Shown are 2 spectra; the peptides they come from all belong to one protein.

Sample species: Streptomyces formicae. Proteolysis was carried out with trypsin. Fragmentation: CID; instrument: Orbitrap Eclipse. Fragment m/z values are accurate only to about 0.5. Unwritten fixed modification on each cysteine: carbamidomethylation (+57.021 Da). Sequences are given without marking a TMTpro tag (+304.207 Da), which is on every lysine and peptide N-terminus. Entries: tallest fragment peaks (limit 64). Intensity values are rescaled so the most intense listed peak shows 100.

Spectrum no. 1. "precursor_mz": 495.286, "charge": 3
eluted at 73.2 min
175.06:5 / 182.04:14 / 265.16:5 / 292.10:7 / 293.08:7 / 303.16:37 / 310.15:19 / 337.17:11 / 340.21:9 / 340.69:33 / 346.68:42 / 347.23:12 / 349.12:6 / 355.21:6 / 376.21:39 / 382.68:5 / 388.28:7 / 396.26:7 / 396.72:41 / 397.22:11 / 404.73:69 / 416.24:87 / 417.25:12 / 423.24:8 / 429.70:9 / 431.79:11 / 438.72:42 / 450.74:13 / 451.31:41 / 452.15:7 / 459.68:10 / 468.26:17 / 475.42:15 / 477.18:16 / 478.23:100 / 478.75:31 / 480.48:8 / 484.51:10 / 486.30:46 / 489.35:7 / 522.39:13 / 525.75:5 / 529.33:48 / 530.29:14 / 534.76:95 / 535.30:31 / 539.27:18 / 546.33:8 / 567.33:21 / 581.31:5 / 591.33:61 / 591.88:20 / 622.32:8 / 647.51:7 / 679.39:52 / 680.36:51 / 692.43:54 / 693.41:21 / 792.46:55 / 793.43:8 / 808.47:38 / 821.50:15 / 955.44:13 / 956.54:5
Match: TSEGLYLLQR (99%)
Ions assigned: 175.06 (y1), 265.16 (y4^2), 303.16 (y2), 340.21 (b4^2), 346.68 (y5^2), 396.72 (b5^2), 416.24 (y3), 417.25 (y3 13C), 431.79 (y7^2), 478.23 (b6^2), 489.35 (precursor-H2O^3), 525.75 (b7-H2O^2), 529.33 (y4), 530.29 (y4 13C), 534.76 (b7^2), 591.33 (b8^2), 622.32 (b3), 679.39 (b4), 692.43 (y5), 693.41 (y5 13C), 792.46 (b5), 793.43 (b5 13C), 955.44 (b6), 956.54 (b6 13C)

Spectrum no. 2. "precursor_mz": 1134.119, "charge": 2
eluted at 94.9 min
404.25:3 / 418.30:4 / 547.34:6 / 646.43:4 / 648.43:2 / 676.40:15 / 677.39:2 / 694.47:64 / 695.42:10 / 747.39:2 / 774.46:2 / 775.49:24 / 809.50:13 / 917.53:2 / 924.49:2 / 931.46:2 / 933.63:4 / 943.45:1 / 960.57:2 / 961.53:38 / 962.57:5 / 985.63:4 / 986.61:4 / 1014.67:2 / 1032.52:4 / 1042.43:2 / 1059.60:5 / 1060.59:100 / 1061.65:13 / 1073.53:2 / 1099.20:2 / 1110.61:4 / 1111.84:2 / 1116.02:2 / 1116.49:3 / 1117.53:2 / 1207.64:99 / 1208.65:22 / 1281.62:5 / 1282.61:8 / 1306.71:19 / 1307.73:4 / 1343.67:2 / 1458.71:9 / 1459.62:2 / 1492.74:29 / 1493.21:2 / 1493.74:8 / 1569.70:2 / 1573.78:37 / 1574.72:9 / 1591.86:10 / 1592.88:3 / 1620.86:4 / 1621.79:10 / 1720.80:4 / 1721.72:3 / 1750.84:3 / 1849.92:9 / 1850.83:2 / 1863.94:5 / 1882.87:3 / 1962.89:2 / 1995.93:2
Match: LEEVWVPGEDDPVILPR (99%)
Ions assigned: 418.30 (b1), 547.34 (b2), 648.43 (a3), 676.40 (b3), 694.47 (y6), 695.42 (y6 13C), 775.49 (b4), 809.50 (y7), 924.49 (y8), 933.63 (a5), 961.53 (b5), 962.57 (b5 13C), 1032.52 (a6), 1060.59 (b6), 1061.65 (b6 13C), 1110.61 (y10), 1207.64 (y11), 1208.65 (y11 13C), 1306.71 (y12), 1307.73 (y12 13C), 1343.67 (b9), 1458.71 (b10), 1459.62 (b10 13C), 1492.74 (y13), 1573.78 (b11), 1574.72 (b11 13C), 1591.86 (y14), 1592.88 (y14 13C), 1720.80 (y15), 1721.72 (y15 13C), 1849.92 (y16), 1850.83 (y16 13C), 1882.87 (b14), 1995.93 (b15)

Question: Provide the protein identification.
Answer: UvrABC system protein C (uvrC, A0A291Q632).

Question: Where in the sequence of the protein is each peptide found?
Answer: LEEVWVPGEDDPVILPR (539-555), TSEGLYLLQR (556-565).

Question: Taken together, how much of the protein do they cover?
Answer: Coverage = 27/678 residues = 4%.